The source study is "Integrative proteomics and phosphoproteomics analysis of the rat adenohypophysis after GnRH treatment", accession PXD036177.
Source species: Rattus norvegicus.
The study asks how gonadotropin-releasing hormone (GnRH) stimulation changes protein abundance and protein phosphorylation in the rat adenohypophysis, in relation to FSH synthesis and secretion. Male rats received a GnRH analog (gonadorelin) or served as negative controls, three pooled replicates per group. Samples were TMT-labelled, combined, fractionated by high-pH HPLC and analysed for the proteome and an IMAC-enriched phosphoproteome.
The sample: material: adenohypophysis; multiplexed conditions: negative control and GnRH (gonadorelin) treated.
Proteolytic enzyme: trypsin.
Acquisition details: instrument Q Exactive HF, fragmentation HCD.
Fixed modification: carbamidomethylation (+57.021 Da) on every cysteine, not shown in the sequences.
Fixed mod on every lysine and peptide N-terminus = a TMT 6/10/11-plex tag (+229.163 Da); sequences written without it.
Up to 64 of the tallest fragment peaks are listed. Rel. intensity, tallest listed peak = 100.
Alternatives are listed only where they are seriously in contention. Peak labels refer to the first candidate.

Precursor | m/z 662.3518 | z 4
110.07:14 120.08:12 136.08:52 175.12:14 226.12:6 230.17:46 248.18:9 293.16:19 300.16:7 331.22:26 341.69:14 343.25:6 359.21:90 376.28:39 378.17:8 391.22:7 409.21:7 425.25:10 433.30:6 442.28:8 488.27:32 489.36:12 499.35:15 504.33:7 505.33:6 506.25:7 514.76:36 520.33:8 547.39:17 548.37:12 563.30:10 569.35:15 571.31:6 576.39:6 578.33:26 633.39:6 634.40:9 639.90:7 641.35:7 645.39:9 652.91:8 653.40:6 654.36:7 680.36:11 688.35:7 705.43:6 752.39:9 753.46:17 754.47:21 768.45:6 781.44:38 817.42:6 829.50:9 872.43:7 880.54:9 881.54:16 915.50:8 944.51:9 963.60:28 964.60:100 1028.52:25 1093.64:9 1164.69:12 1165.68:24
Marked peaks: 376.28 is y1 +K, 433.30 is y2 +G, 520.33 is y3 +S, 680.36 is y4 +C, 817.42 is y5 +H, 409.21 is y5++, 1028.52 is y7 +PN, 514.76 is y7++, 571.31 is y8++ +I, 688.35 is y10++ +AY, 488.27 is b4, 781.44 is b7 +PPV, 944.51 is b8 +Y, 506.25 is y7-NH3++, 300.16 is internal DLA, 378.17 is internal YVD, 110.07 is imm H, 136.08 is imm Y, 230.17 is tag ion
Top hit: GGSGPPVYVDLAYIPNHCSGK
Confidence: 99%
Chemical formula: C113[13C]8H186N28[15N]2O34S; Error: +3.9 ppm; Share of listed intensity explained: 35%; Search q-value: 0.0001; Protein's organism: Rattus norvegicus; Observed mass: 2645.378 Da